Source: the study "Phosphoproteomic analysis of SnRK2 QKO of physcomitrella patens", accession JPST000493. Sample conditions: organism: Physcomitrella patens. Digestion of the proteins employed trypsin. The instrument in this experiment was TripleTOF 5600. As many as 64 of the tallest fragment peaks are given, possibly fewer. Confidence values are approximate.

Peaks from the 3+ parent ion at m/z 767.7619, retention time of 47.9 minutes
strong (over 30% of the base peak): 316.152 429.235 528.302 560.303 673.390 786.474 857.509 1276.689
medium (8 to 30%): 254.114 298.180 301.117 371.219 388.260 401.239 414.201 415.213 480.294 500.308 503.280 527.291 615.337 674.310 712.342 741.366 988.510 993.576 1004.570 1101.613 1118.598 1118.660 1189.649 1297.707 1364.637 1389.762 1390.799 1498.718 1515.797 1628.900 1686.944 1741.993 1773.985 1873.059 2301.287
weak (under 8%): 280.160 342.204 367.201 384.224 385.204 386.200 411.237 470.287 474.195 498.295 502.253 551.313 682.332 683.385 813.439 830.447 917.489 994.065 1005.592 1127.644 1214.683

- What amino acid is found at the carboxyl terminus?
  The residue is lysine (K).

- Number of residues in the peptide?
  22 residues long.

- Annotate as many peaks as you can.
  301.12 [internal-GDQ], 316.15 [b3], 342.20 [internal-DII], 388.26 [y3], 401.24 [a4], 414.20 [internal-LGDQ], 429.24 [b4], 498.30 [internal-PSILS], 500.31 [a5], 503.28 [y4], 528.30 [b5], 560.30 [y5], 615.34 [b6], 673.39 [y6], 786.47 [y7], 857.51 [y8], 993.58 [y19(2+)], 1004.57 [y9], 1101.61 [y10-NH3], 1189.65 [y11], 1276.69 [y12], 1297.71 [b13], 1389.76 [y13], 1515.80 [b15], 1628.90 [b16], 1686.94 [y16], 1741.99 [b17], 1773.99 [y17], 1873.06 [y18], 2301.29 [precursor]

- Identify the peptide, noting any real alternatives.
    SDIIVSPSILSANFAILGDQIK (prob. 99%)

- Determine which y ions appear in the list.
  y3, y4, y5, y6, y7, y8, y9, y11, y12, y13, y16, y17, y18 and y19.

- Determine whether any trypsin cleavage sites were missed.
  Count: 0.

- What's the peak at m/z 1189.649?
  For m/z 1189.649, the assignment is y11: the last 11 residues (ANFAILGDQIK), charge 1+.